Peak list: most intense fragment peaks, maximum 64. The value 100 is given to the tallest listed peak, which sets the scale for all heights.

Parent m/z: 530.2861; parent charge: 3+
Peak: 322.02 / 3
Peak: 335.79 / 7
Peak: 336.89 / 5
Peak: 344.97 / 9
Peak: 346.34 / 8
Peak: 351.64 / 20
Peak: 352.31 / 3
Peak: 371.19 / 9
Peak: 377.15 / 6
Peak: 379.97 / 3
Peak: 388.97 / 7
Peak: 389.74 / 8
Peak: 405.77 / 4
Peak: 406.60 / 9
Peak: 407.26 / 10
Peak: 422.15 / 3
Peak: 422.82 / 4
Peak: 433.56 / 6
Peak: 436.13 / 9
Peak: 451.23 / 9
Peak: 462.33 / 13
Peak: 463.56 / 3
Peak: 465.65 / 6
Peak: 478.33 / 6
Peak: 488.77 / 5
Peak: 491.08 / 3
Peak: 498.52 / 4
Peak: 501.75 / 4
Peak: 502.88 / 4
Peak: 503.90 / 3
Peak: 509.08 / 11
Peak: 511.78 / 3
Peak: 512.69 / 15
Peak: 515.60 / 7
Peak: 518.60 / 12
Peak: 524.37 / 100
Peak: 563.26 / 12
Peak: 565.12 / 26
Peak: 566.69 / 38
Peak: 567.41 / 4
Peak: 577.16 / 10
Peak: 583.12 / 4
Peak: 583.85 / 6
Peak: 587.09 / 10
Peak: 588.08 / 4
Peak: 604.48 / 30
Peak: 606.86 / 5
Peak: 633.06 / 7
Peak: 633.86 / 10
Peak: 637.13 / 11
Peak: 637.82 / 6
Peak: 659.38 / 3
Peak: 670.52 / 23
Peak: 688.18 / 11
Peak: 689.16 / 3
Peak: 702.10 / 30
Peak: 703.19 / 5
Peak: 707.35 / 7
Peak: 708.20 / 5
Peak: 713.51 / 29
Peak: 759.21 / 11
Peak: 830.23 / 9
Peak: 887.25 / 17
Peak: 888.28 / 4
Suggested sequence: [+229.1629]-FPLTAQHENFR [almost certain, 99%]
Mods: a TMT 6/10/11-plex tag on the N-terminus
Formula: C70[13C]4H110N19[15N]O19
Precursor error: +0.3 ppm
Intensity explained: 46%
Cleavages seen: 8 of 10
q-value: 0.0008
Order not fixed by the main ion series: P2-L3, F10-R11
Explained peaks: 322.02 y2; 351.64 y5++; 371.19 b5-H2O++; 377.15 b1; 436.13 y3; 451.23 y7++; 501.75 y8++; 512.69 b7++; 524.37 precursor-H2O+++; 565.12 y4; 577.16 b8++; 587.09 b3; 588.08 b3 iso1; 688.18 b4; 689.16 b4 iso1; 702.10 y5; 703.19 y5 iso1; 759.21 b5; 830.23 y6; 887.25 b6; 888.28 b6 iso1

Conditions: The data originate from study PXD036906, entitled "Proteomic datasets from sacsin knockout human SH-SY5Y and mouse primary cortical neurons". Species of origin: Mus musculus. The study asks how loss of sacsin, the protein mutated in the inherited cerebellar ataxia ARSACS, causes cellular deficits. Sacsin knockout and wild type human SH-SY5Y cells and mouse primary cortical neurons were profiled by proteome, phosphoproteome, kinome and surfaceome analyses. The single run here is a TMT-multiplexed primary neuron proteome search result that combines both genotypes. The peptides result from digestion with trypsin. Fragmentation technique: CID. MS2 resolution: low (0.5 m/z tolerance).